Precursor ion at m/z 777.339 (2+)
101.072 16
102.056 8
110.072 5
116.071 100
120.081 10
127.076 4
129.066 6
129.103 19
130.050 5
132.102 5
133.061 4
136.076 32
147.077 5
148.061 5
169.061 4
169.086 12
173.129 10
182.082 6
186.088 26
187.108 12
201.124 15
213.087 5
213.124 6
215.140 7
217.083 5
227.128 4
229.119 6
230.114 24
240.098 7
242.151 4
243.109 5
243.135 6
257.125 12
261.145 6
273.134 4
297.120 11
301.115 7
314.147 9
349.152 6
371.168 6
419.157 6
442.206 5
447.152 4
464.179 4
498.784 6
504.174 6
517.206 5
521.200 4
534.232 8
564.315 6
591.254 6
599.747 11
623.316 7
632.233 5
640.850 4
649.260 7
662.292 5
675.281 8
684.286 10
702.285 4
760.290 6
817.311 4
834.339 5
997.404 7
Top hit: QGDYGQQGYGQQGAP
Confidence: 99%
Chemical formula: C65H92N20O25; Explained intensity: 49%; Backbone bonds with an ion: 9 of 14; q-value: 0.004; Protein: Synaptophysin (Syp, Q62277); Neutral mass: 1552.663 Da
Annotation:
* 116.071 = y1
* 136.076 = Imm-Y
* 186.088 = b2
* 101.072 = a1
* 257.125 = internal QQ
* 187.108 = y2
* 314.147 = internal GQQ
* 997.404 = b9
* 649.260 = b6
* 301.115 = b3
* 504.174 = b5-NH3
* 371.168 = internal GQQG
* 760.290 = b7-NH3
* 129.066 = internal GA
* 349.152 = internal YGQ
* 632.233 = b6-NH3
* 834.339 = b8
* 817.311 = b8-NH3
* 521.200 = b5
* 447.152 = b4-NH3
* 169.061 = b2-NH3
* 464.179 = b4

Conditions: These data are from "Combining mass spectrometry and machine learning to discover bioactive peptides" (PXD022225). Material from Mus musculus was analysed. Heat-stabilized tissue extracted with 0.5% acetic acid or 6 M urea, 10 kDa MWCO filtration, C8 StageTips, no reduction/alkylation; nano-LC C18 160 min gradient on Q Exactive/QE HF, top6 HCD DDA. The sample: material: brain; strain: C57BL/KS; genotype: Lepr db/+; health: lean control; time: age 15 weeks. The peptides went into the measurement without being digested by a protease. Method used for fragmentation: HCD.